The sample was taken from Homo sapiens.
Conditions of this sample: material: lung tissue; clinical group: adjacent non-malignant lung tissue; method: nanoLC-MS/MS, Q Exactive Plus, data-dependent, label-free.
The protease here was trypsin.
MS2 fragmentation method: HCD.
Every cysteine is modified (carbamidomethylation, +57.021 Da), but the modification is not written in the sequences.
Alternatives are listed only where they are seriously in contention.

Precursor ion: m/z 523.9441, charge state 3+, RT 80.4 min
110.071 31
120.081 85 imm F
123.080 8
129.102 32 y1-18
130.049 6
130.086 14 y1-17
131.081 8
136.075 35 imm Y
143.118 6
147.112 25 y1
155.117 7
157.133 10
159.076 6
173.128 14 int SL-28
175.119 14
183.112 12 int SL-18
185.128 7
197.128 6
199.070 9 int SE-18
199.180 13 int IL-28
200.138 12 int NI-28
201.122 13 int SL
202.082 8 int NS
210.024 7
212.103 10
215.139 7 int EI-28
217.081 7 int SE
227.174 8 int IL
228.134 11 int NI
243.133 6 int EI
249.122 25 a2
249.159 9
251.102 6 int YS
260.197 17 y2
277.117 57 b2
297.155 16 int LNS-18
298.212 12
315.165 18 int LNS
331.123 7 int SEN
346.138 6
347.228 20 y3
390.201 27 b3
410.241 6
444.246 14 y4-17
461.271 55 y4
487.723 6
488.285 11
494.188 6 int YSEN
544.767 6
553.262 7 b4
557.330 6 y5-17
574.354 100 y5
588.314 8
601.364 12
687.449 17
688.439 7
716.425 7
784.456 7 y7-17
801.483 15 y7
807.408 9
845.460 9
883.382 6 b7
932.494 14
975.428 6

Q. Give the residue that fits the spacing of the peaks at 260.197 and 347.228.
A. Here the gap is 87.031, a match for serine (S) with its residue mass of 87.032.

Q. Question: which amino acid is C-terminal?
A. K (lysine).

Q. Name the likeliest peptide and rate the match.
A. FEIYSENILNSLK (prob. 99%)

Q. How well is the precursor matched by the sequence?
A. The calculated m/z is 523.9435, so the error is +1.2 ppm.